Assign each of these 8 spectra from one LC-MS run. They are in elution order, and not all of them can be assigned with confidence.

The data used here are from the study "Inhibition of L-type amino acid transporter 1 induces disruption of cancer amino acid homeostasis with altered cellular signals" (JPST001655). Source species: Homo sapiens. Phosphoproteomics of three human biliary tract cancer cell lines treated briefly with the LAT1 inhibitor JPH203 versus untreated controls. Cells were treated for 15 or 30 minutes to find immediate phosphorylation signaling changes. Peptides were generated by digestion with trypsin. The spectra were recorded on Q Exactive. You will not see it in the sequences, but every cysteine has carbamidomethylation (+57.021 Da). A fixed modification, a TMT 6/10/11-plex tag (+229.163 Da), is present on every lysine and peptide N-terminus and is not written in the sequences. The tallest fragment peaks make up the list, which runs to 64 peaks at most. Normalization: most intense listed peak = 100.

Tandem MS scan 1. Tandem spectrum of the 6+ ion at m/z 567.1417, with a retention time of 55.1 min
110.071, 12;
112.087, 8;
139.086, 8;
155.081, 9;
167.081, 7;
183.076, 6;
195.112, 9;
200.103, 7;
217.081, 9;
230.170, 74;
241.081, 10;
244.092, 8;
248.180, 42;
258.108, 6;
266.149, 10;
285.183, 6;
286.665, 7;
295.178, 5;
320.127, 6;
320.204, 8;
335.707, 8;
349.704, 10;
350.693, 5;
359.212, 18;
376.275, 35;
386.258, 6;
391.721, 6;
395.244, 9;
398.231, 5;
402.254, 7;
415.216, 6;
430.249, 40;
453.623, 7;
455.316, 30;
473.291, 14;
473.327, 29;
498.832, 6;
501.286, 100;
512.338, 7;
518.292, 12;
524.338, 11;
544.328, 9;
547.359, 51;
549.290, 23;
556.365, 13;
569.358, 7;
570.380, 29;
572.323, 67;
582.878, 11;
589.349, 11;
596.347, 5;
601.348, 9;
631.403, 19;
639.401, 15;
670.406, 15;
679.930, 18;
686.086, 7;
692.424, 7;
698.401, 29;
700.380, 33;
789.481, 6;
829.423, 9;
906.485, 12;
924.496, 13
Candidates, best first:
* EAAAQEAGADTPGKGEPPAPKS(ph)PPK (near certain)
Peak identities: 376.275 -> y1 +K; 473.327 -> y2 +P; 570.380 -> y3 +P; 596.347 -> y6²⁺ +PKS(ph); 359.212 -> b1 +E; 430.249 -> b2 +A; 501.286 -> b3 +A; 572.323 -> b4 +A; 700.380 -> b5 +Q; 829.423 -> b6 +E; 455.316 -> y2-H2O; 639.401 -> y4-H3PO4; 320.204 -> y4-H3PO4²⁺; 498.832 -> y5-H3PO4²⁺; 547.359 -> y6-H3PO4²⁺; 582.878 -> y7-H3PO4²⁺; 631.403 -> y8-H3PO4²⁺; 679.930 -> y9-H3PO4²⁺; 402.254 -> a2; 473.291 -> a3; 544.328 -> a4; 155.081 -> int(PG); 195.112 -> int(PP); 200.103 -> int(AQ); 217.081 -> int(DT); 244.092 -> int(GAD); 258.108 -> int(QE); 266.149 -> int(PPA); 512.338 -> int(PGK); 569.358 -> int(PGKG); 601.348 -> int(GKGE); 698.401 -> int(PGKGE); 230.170 -> intact tag

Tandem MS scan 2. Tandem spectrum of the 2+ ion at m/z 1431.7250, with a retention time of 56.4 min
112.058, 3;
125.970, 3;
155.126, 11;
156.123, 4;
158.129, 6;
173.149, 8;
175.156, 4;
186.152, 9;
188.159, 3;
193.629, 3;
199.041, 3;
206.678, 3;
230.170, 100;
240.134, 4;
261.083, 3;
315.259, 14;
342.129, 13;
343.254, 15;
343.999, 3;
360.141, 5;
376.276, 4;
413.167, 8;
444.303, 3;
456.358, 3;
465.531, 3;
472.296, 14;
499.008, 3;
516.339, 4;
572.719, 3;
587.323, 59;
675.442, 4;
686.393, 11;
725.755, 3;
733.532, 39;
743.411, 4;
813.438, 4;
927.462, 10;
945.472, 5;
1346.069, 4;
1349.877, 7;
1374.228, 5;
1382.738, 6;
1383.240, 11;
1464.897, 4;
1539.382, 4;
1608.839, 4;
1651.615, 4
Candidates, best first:
* IEDVGS(ph)DEEDDSGKDKK (near certain)
Peak identities: 376.276 -> y1 +K; 733.532 -> y2 +K; 1349.877 -> y6; 1464.897 -> y7 +D; 343.254 -> b1 +I; 472.296 -> b2 +E; 587.323 -> b3 +D; 686.393 -> b4 +V; 743.411 -> b5 +G; 927.462 -> b7-H3PO4; 315.259 -> a1; 444.303 -> a2; 1382.738 -> precursor-H3PO4²⁺; 230.170 -> intact tag; 1383.240 -> precursor-H3PO4²⁺ iso1

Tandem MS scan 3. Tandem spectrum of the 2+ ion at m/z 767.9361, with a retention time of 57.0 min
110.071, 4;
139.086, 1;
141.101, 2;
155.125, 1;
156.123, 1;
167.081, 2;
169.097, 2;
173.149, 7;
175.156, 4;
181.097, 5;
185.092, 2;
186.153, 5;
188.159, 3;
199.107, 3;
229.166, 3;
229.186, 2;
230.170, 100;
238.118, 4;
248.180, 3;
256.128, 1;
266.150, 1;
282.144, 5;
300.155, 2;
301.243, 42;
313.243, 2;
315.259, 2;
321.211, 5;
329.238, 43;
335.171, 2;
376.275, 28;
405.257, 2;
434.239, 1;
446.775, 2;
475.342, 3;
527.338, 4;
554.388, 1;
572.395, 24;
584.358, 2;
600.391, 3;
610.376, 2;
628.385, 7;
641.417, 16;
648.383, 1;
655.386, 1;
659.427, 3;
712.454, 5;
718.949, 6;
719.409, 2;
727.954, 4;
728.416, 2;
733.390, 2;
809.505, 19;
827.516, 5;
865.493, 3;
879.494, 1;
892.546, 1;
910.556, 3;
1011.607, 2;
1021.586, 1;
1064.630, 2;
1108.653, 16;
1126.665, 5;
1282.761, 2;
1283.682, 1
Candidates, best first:
* VPTTPAS(ph)PVK (near certain)
Peak identities: 376.275 -> y1 +K; 475.342 -> y2 +V; 572.395 -> y3 +P; 329.238 -> b1 +V; 527.338 -> b3 +PT; 628.385 -> b4 +T; 554.388 -> y3-H2O; 641.417 -> y4-H3PO4; 712.454 -> y5-H3PO4; 809.505 -> y6-H3PO4; 405.257 -> y6-H3PO4²⁺; 910.556 -> y7-H3PO4; 1011.607 -> y8-H3PO4; 1108.653 -> y9-H3PO4; 610.376 -> b4-H2O; 865.493 -> b7-H3PO4; 301.243 -> a1; 600.391 -> a4; 718.949 -> precursor-H3PO4²⁺; 141.101 -> int(PA-CO); 169.097 -> int(PA); 181.097 -> int(PT-H2O); 199.107 -> int(PT); 282.144 -> int(PTT-H2O); 300.155 -> int(PTT); 230.170 -> intact tag

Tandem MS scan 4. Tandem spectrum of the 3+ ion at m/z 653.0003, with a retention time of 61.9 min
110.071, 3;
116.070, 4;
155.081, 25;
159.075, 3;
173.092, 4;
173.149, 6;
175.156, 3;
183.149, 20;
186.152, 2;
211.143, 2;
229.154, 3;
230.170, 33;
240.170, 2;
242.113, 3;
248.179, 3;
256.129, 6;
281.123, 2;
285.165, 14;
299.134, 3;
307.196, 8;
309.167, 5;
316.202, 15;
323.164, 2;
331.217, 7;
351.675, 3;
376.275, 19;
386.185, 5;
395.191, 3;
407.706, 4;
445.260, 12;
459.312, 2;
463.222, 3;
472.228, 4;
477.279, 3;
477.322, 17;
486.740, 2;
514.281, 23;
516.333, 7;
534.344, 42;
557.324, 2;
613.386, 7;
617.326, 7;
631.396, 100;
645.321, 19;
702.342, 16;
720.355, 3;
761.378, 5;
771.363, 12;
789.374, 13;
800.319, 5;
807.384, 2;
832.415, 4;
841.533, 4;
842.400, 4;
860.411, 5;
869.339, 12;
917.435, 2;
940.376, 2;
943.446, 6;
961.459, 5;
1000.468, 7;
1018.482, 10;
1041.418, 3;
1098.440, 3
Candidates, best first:
* TNS(ph)MGSATGPLPGTK (near certain)
Peak identities: 376.275 -> y1 +K; 477.322 -> y2 +T; 534.344 -> y3 +G; 631.396 -> y4 +P; 316.202 -> y4²⁺; 841.533 -> y6 +PL; 331.217 -> b1 +T; 445.260 -> b2 +N; 800.319 -> b5 +S(ph)MG; 459.312 -> y2-H2O; 516.333 -> y3-H2O; 613.386 -> y4-H2O; 307.196 -> y4-H2O²⁺; 514.281 -> b3-H3PO4; 645.321 -> b4-H3PO4; 702.342 -> b5-H3PO4; 789.374 -> b6-H3PO4; 869.339 -> b6-H2O; 860.411 -> b7-H3PO4; 940.376 -> b7-H2O; 961.459 -> b8-H3PO4; 1041.418 -> b8-H2O; 1018.482 -> b9-H3PO4; 1098.440 -> b9-H2O; 155.081 -> int(GP); 159.075 -> int(SA); 173.092 -> int(AT); 183.149 -> int(PL-CO); 211.143 -> int(PL); 256.129 -> int(TGP); 230.170 -> intact tag

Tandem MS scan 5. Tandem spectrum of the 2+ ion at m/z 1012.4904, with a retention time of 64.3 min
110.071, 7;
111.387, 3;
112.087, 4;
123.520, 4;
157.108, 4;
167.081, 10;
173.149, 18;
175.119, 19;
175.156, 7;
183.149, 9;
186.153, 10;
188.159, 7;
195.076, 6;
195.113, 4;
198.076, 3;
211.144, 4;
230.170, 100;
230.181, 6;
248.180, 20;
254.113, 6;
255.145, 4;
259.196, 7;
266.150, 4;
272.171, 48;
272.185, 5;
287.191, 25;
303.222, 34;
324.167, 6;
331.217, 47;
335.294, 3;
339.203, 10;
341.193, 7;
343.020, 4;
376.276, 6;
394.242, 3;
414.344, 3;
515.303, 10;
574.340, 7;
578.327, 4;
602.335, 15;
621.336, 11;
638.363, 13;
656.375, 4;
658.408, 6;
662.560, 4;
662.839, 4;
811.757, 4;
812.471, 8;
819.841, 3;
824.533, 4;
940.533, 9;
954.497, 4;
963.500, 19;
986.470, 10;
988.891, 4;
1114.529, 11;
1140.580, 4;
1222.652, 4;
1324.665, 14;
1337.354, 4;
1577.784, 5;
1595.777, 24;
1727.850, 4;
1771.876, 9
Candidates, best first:
* TPSSPLQSCTPSLS(ph)PR (very likely)
* TPSSPLQSCT(ph)PSLSPR (long shot)
The peaks do not settle the modification site.
Peak identities, assuming the first: 175.119 -> y1 +R; 272.171 -> y2 +P; 331.217 -> b1 +T; 515.303 -> b3 +PS; 602.335 -> b4 +S; 812.471 -> b6 +PL; 940.533 -> b7 +Q; 157.108 -> y1-H2O; 255.145 -> y2-NH3; 341.193 -> y3-H3PO4; 638.363 -> y6-H3PO4; 986.470 -> y9-H3PO4; 1114.529 -> y10-H3PO4; 1324.665 -> y12-H3PO4; 662.839 -> y12-H3PO4²⁺; 1595.777 -> y15-H3PO4; 303.222 -> a1; 574.340 -> a4; 963.500 -> precursor-H3PO4²⁺; 183.149 -> int(PL-CO); 211.144 -> int(PL); 339.203 -> int(PLQ); 112.087 -> Imm-R-NH3; 230.170 -> intact tag

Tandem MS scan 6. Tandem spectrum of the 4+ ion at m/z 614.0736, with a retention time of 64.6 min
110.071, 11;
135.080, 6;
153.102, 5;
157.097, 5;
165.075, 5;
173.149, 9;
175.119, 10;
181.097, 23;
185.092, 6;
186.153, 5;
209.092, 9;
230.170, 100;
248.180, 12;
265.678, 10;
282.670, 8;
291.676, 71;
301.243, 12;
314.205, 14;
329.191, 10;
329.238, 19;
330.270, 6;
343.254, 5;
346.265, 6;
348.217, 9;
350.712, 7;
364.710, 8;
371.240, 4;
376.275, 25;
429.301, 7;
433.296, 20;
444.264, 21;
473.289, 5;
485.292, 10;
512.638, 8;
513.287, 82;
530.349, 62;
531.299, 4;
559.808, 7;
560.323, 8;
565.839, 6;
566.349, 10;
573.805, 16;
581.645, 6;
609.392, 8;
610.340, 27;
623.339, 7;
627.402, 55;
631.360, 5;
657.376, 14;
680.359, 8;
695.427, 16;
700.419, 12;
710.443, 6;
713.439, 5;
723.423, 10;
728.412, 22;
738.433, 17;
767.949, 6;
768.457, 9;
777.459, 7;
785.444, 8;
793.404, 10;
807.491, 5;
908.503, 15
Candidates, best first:
* VDS(ph)PLPSDKAPT(ph)PPGK (likely)
* VDS(ph)PLPS(ph)DKAPTPPGK (long shot)
The peaks do not settle the modification site.
Peak identities, assuming the first: 376.275 -> y1 +K; 433.296 -> y2 +G; 530.349 -> y3 +P; 265.678 -> y3²⁺; 627.402 -> y4 +P; 314.205 -> y4²⁺; 329.238 -> b1 +V; 444.264 -> b2 +D; 609.392 -> y4-H2O; 710.443 -> y5-H3PO4; 807.491 -> y6-H3PO4; 767.949 -> y11-H3PO4²⁺; 513.287 -> b3-H3PO4; 610.340 -> b4-H3PO4; 723.423 -> b5-H3PO4; 301.243 -> a1; 560.323 -> int(SDK); 631.360 -> int(SDKA); 657.376 -> int(PSDK); 728.412 -> int(PSDKA); 230.170 -> intact tag; 768.457 -> y11-H3PO4²⁺ iso1

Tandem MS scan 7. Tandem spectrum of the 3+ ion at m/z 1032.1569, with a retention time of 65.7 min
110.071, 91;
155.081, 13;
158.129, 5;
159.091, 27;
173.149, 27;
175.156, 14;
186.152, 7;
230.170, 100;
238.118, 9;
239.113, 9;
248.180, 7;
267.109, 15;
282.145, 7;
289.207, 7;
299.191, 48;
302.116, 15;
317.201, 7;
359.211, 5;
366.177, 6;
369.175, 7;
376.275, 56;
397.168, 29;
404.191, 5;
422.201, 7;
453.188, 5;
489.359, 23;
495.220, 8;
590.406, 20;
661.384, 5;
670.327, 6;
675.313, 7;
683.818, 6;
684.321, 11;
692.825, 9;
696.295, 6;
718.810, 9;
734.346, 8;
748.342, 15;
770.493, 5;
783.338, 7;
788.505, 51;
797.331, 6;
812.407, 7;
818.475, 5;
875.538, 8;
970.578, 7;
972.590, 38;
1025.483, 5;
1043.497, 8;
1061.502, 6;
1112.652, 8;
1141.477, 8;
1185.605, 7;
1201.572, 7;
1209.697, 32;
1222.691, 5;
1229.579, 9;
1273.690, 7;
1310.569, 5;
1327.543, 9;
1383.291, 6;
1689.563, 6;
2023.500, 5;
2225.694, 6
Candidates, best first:
* S(ph)PGSGSQSSGWHEVEPGM(ox)PSPTTLK (very likely)
Peak identities: 376.275 -> y1 +K; 489.359 -> y2 +L; 590.406 -> y3 +T; 788.505 -> y5 +PT; 875.538 -> y6 +S; 972.590 -> y7 +P; 1273.690 -> y10 +PGM(ox); 397.168 -> b1 +S(ph); 1141.477 -> b10; 1327.543 -> b11 +W; 797.331 -> b13²⁺ +HE; 770.493 -> y5-H2O; 1112.652 -> y9-CH4SO; 1209.697 -> y10-CH4SO; 812.407 -> b7-H3PO4; 1043.497 -> b10-H3PO4; 1229.579 -> b11-H3PO4; 683.818 -> b12-H3PO4²⁺; 748.342 -> b13-H3PO4²⁺; 369.175 -> a1; 155.081 -> int(PG); 239.113 -> int(HE-CO); 267.109 -> int(HE); 282.145 -> int(PSP); 302.116 -> int(PGM(ox)); 366.177 -> int(HEV); 453.188 -> int(WHE); 495.220 -> int(HEVE); 110.071 -> Imm-H; 159.091 -> Imm-W; 230.170 -> intact tag

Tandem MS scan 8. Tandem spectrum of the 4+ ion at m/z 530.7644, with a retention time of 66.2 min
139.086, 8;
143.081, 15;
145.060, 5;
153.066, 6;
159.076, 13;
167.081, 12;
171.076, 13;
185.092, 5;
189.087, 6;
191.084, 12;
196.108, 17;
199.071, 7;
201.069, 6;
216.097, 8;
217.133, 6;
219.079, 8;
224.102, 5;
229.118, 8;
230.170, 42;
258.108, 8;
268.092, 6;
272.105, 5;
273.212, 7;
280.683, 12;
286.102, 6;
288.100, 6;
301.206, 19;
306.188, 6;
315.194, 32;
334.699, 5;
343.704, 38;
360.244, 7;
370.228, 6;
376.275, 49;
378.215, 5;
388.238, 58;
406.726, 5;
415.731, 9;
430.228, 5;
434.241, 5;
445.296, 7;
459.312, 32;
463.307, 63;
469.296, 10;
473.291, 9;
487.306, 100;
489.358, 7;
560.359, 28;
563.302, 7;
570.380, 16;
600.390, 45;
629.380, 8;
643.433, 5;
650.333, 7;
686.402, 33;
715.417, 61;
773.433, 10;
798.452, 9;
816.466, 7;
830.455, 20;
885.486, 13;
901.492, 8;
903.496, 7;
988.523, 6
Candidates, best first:
* ASVLDTSMSAGSGS(ph)PSK (near certain)
Peak identities: 376.275 -> y1 +K; 463.307 -> y2 +S; 560.359 -> y3 +P; 280.683 -> y3²⁺; 301.206 -> b1 +A; 388.238 -> b2 +S; 487.306 -> b3 +V; 600.390 -> b4 +L; 715.417 -> b5 +D; 816.466 -> b6 +T; 903.496 -> b7 +S; 445.296 -> y2-H2O; 629.380 -> y4-H3PO4; 315.194 -> y4-H3PO4²⁺; 686.402 -> y5-H3PO4; 343.704 -> y5-H3PO4²⁺; 773.433 -> y6-H3PO4; 830.455 -> y7-H3PO4; 415.731 -> y7-H3PO4²⁺; 901.492 -> y8-H3PO4; 988.523 -> y9-H3PO4; 370.228 -> b2-H2O; 469.296 -> b3-H2O; 798.452 -> b6-H2O; 885.486 -> b7-H2O; 273.212 -> a1; 360.244 -> a2; 459.312 -> a3; 145.060 -> int(GS); 159.076 -> int(SA); 167.081 -> int(PS-H2O); 171.076 -> int(TS-H2O); 185.092 -> int(PS); 189.087 -> int(TS); 191.084 -> int(SM-CO); 201.069 -> int(SM-H2O); 216.097 -> int(SAG); 219.079 -> int(SM); 229.118 -> int(LD); 230.170 -> intact tag